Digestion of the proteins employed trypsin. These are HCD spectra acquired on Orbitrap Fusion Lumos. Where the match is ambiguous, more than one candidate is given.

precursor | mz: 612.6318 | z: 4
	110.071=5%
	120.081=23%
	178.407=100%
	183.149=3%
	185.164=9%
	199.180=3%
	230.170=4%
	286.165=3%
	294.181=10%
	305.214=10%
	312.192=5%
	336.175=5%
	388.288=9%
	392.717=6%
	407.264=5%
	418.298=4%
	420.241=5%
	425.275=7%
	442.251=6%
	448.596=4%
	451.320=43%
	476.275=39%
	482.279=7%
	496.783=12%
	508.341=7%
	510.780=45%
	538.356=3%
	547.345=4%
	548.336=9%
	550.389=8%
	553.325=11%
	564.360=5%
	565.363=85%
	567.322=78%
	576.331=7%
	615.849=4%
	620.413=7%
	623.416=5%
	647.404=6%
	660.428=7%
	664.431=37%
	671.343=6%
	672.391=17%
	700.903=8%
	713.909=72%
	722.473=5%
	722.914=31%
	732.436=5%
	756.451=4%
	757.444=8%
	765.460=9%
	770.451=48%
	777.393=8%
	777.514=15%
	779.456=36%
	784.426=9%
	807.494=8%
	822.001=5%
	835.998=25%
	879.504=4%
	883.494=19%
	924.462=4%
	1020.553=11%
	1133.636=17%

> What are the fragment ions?
451.320 y1 +K(+304.21), 565.363 y2 +N, 664.431 y3 +V, 777.514 y4 +L, 420.241 b1 +(+304.21)-D, 671.343 b3 +NH, 336.175 b3++, 784.426 b4 +L, 392.717 b4++, 883.494 b5 +V, 442.251 b5++, 1020.553 b6 +H, 510.780 b6++, 1133.636 b7 +L, 567.322 b7++, 615.849 b8++ +P, 672.391 b9++ +L, 448.596 b9+++, 722.914 b10++ +T, 482.279 b10+++, 779.456 b11++ +L, 835.998 b12++ +I, 548.336 y2-NH3, 647.404 y3-NH3, 713.909 b10-H2O++, 770.451 b11-H2O++, 294.181 int(PLT-H2O), 312.192 int(PLT), 425.275 int(LPLT), 538.356 int(PLTLI), 110.071 immonium H, 305.214 cleaved tag

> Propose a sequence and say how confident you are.
(+304.21)-DNHLVHLPLTLILVNK(+304.21), high, 99%

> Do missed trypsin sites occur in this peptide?
None were missed.

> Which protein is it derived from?
Rho GTPase-activating protein 35 (ARHGAP35, Q9NRY4), residues 690 to 705.

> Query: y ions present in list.
y1, y2, y3 and y4.